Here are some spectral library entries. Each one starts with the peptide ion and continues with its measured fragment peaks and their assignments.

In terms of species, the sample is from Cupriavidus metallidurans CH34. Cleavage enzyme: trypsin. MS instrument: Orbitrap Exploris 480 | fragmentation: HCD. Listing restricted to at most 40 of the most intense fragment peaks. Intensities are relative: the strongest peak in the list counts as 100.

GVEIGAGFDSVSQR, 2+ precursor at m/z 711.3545
157.0970[53] (b2)
171.1125[6] (int IG)
171.1490[10]
175.1188[12] (y1)
193.0977[3]
197.1282[9]
199.1447[3]
215.1392[13] (int EI-CO)
225.1235[3] (int EI-H2O)
229.1179[2] (int VE)
243.1343[3] (int EI)
282.1460[3]
286.1394[38] (b3)
303.1771[3] (y2)
343.1605[4]
371.2412[5]
373.1823[4] (y3-NH3)
390.2094[9] (y3)
414.1986[3]
489.2786[3] (y4)
576.3091[32] (y5)
599.8145[4]
691.3373[18] (y6)
757.4190[2]
758.4254[4]
838.4036[13] (y7)
872.4534[2]
873.4473[3]
895.4257[47] (y8)
966.4619[27] (y9)
1001.4976[3]
1002.4919[4]
1005.4775[3] (y10-H2O)
1006.4547[4] (y10-NH3)
1023.4840[100] (y10)
1136.5687[18] (y11)
1221.5791[3]
1222.5688[10]
1247.6093[3]
1265.6101[4] (y12)
Confidence in the match: firm

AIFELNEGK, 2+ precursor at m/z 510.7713
120.0806[100] (Imm-F)
129.1020[13] (y1-H2O)
130.0865[4] (y1-NH3)
147.1125[7] (y1)
157.1333[45] (a2)
185.1281[13] (b2)
204.1338[7] (y2)
217.0823[6]
219.1489[77]
226.1186[5]
228.1345[4]
233.1648[12]
244.1299[5]
247.1438[39]
249.1222[6]
261.1562[28]
262.1399[4]
270.1084[6]
274.1875[3]
277.1175[7]
288.1190[7]
322.1850[5]
330.1658[4]
333.1766[4] (y3)
360.2292[3]
374.2407[10]
383.1923[6]
401.2034[12]
447.2211[6] (y4)
486.2897[4]
503.2823[4]
560.3021[13] (y5)
590.3141[16]
591.3088[5]
661.3500[31]
689.3446[9] (y6)
774.4351[32]
836.4140[17] (y7)
921.5012[8]
922.4930[6]
Confidence in the match: firm

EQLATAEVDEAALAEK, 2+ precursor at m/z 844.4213
152.0576[33]
157.1327[26]
158.7684[15]
175.1191[25]
185.1293[42]
197.1272[15]
213.0865[21]
235.1442[67]
240.0980[53] (b2-H2O)
258.1083[100] (b2)
298.2118[33]
310.1765[36]
325.1869[26]
334.0323[15]
353.1823[64] (b3-H2O)
458.2424[24]
460.2786[36] (y4)
592.5032[18]
712.3350[22]
712.8239[66]
722.2677[20]
729.3699[16]
786.3863[81]
836.3521[24]
846.4313[23] (y8)
926.4257[17]
945.4726[18] (y9)
946.4708[20] (y9+i)
968.4131[26]
1043.5033[24]
1074.5374[37] (y10)
1114.4685[29]
1115.4808[35]
1145.5634[42] (y11)
1169.9238[18]
1246.6240[48] (y12)
1290.5585[25]
1317.6730[38] (y13)
1423.6493[19]
1424.6444[25]
Confidence in the match: firm